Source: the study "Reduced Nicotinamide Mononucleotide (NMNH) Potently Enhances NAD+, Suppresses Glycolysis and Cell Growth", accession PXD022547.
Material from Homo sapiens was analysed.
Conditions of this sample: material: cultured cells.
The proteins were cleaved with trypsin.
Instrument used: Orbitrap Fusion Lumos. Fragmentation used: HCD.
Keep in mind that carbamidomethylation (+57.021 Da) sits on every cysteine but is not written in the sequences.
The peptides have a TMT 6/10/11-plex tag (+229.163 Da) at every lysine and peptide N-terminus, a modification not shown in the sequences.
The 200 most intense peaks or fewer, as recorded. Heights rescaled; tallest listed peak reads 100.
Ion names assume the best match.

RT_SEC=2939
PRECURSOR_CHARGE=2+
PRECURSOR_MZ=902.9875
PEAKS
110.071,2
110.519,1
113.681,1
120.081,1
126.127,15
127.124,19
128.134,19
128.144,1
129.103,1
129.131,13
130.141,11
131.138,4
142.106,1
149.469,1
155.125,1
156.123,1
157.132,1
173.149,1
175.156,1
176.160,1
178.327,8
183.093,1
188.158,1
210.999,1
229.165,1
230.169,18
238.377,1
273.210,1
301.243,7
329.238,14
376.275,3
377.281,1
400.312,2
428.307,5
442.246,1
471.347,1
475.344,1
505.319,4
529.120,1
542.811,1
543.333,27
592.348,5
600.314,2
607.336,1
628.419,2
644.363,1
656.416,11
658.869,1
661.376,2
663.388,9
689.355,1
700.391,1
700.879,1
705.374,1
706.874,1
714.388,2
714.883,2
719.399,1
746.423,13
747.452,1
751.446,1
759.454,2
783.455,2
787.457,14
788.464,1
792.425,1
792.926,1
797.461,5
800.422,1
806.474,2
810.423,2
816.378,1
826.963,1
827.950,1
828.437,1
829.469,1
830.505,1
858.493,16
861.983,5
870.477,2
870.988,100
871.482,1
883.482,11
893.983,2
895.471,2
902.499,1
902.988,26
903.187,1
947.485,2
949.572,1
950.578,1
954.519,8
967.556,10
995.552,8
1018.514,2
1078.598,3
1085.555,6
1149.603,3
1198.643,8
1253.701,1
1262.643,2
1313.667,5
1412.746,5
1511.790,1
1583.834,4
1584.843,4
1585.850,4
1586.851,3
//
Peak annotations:
prec-CH4SO++	870.988
b3	543.333
prec++	902.988
reporter	128.134
reporter	127.124
intact tag	230.169
b6	858.493
reporter	126.127
b5	787.457
b1	329.238
y5-CH4SO	746.423
reporter	129.131
b4	656.416
reporter	130.141
y6-CH4SO	883.482
a7	967.556
y4	663.388
y9-CH4SO	1198.643
b7	995.552
y7-CH4SO	954.519
a1	301.243
y8-CH4SO	1085.555
y11-CH4SO	1412.746
b2	428.307
y10-CH4SO	1313.667
y3	592.348
reporter	131.138
y2	505.319
prec-H2O++	893.983
y6	947.485
y7	1018.514
imm(H)	110.071
a2	400.312
y5	810.423
y9	1262.643
a4	628.419
prec-CH4SO++ iso1	871.482
a6	830.505
b5 iso1	788.464
b11++	829.469
Candidate peptides:
1. VVDLMAHM[Oxidation]ASKE | 0.99
Mods: oxidation on M8
Formula: C72[13C]8H135N17[15N]2O23S2
Calculated mass: 1803.9629 Da
Error: -1.3 ppm
Intensity explained: 81%
Bonds covered: 11 of 11
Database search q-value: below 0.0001
Source protein: Glyceraldehyde-3-phosphate dehydrogenase (GAPDH, P04406)
Location: 324-335
Taxon: Homo sapiens
Residues the ladder does not order: none